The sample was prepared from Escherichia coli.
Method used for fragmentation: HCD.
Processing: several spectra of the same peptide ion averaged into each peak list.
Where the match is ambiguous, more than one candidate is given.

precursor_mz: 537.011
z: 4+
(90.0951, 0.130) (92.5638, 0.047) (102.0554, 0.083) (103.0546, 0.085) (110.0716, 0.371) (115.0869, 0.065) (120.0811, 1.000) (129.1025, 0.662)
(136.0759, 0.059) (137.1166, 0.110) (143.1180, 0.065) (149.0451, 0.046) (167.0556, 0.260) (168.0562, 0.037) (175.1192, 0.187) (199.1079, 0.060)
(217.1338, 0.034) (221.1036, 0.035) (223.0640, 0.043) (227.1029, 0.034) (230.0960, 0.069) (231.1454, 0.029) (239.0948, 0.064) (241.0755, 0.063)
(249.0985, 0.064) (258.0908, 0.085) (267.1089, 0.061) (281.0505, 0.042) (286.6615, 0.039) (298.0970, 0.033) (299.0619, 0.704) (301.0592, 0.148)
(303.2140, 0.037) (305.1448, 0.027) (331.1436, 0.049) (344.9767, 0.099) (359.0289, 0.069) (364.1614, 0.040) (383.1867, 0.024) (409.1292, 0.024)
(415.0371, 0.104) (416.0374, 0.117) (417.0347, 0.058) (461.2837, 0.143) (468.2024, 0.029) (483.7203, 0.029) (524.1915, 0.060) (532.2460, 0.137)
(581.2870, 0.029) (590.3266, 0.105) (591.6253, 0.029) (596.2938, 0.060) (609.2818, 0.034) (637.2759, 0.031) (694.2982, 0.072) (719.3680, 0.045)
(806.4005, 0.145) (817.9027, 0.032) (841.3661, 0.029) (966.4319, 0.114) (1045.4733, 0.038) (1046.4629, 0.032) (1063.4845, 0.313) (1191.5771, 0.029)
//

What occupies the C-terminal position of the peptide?
Arginine, symbol R.

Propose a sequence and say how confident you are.
#1 FPEHCGIGIKPC(cam)SEEGTKR 99%

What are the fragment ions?
175.1192: y_1, 303.2140: y_2, 461.2837: y_4, 231.1454: y_4(2+), 590.3266: y_5, 719.3680: y_6, 806.4005: y_7, 966.4319: y_8, 483.7203: y_8(2+), 1063.4845: y_9, 532.2460: y_9(2+), 1191.5771: y_10, 596.2938: y_10(2+), 817.9027: y_15(2+), 841.3661: b_8, 286.6615: y_5-H2O(2+), 1045.4733: y_9-H2O, 1046.4629: y_9-NH3, 217.1338: a_2, 199.1079: int. PE-CO, 227.1029: int. PE, 230.0960: int. PC(cam)-CO, 241.0755: int. HC, 249.0985: int. EH-H2O, 258.0908: int. PC(cam), 267.1089: int. EH, 298.0970: int. HCG, 331.1436: int. CGIG, 364.1614: int. PEH, 524.1915: int. PEHCG, 637.2759: int. PEHCGI, 102.0554: immonium E, 110.0716: immonium H, 120.0811: immonium F